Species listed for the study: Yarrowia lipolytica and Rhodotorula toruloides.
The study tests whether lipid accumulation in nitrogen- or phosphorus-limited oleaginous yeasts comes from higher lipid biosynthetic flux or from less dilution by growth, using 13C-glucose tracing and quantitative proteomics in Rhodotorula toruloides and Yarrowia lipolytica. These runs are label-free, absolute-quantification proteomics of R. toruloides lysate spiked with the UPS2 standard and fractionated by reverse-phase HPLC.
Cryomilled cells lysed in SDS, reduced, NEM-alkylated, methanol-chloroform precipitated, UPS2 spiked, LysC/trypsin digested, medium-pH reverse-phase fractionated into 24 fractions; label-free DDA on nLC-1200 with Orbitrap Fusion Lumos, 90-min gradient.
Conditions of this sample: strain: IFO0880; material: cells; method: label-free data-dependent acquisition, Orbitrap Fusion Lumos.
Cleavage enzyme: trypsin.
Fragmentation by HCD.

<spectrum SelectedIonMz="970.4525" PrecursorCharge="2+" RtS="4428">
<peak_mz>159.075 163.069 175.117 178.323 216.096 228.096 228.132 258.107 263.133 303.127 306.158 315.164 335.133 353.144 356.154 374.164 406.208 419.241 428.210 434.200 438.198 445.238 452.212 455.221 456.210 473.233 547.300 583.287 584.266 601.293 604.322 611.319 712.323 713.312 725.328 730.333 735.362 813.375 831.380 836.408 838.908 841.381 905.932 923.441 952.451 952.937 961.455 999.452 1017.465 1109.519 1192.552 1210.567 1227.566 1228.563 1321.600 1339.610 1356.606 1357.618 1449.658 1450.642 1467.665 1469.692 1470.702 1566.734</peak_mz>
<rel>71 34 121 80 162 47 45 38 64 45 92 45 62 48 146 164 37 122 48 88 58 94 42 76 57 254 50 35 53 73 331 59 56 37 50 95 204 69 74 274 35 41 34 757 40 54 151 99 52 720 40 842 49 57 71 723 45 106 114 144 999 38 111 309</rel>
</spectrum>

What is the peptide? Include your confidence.
#1 ASSQVQETWSTMGQLMR | near certain, 99%

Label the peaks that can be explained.
159.075  b2
175.117  y1
216.096  SQ internal
228.096  b3-H2O
228.132  QV internal
258.107  QE internal
303.127  SSQ internal
306.158  y2
315.164  SQV internal
356.154  b4-H2O
374.164  b4
419.241  y3
445.238  a5
455.221  b5-H2O
456.210  b5-NH3
473.233  b5
547.300  y4
583.287  b6-H2O
584.266  b6-NH3
601.293  b6
604.322  y5
712.323  b7-H2O
713.312  b7-NH3
725.328  y12-H2O^2
730.333  b7
735.362  y6
813.375  b8-H2O
831.380  b8
836.408  y7
923.441  y8
999.452  b9-H2O
1017.465  b9
1109.519  y9
1192.552  y10-H2O
1210.567  y10
1321.600  y11-H2O
1339.610  y11
1449.658  y12-H2O
1450.642  y12-NH3
1467.665  y12
1566.734  y13